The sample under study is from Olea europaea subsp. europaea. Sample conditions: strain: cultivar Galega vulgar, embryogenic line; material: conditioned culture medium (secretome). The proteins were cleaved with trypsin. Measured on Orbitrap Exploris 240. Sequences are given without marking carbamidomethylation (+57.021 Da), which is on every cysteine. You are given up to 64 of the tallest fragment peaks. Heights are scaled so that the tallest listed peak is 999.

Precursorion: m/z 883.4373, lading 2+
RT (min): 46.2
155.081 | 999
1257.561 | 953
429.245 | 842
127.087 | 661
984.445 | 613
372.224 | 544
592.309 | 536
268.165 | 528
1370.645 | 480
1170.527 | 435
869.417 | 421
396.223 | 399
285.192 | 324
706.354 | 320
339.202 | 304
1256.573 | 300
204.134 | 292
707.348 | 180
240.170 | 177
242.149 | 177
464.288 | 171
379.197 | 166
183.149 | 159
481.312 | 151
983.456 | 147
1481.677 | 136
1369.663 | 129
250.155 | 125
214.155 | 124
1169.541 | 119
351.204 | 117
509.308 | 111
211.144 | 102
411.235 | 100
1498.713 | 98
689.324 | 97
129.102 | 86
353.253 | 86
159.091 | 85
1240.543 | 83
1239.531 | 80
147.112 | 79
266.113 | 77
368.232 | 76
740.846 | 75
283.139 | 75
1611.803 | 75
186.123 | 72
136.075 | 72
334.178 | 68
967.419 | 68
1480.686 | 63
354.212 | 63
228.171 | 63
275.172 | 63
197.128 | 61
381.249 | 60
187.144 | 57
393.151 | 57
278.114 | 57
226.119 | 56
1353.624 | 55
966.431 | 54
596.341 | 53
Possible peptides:
#1 GPLQLSWN[Deamidated]YNYGPAGK (prob. 98%)
Modifications: deamidation on N8; Mass error: +7.3 ppm; Intensity explained: 84%; Bond coverage: 14 of 15; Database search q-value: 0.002; Species: Olea europaea; Observed mass: 1764.860 Da; Order taken from the database: G1-P2
Peaks accounted for: 147.112 is y1 +K | 204.134 is y2 +G | 275.172 is y3 +A | 372.224 is y4 +P | 429.245 is y5 +G | 592.309 is y6 +Y | 706.354 is y7 +N | 869.417 is y8 +Y | 984.445 is y9 +N[Deamidated] | 1170.527 is y10 +W | 1257.561 is y11 +S | 1370.645 is y12 +L | 1498.713 is y13 +Q | 1611.803 is y14 +L | 155.081 is b2 +GP | 268.165 is b3 +L | 396.223 is b4 +Q | 509.308 is b5 +L | 596.341 is b6 +S | 129.102 is y1-H2O | 186.123 is y2-H2O | 354.212 is y4-H2O | 689.324 is y7-NH3 | 967.419 is y9-NH3 | 1239.531 is y11-H2O | 1240.543 is y11-NH3 | 1353.624 is y12-NH3 | 1480.686 is y13-H2O | 1481.677 is y13-NH3 | 740.846 is y13-H2O++ | 250.155 is b3-H2O | 379.197 is b4-NH3 | 127.087 is a2 | 240.170 is a3 | 368.232 is a4 | 481.312 is a5 | 183.149 is int(PL-CO) | 211.144 is int(PL) | 214.155 is int(LQ-CO) | 226.119 is int(GPA) | 242.149 is int(LQ) | 278.114 is int(YN) | 283.139 is int(GPAG) | 339.202 is int(PLQ) | 136.075 is immonium Y | 159.091 is immonium W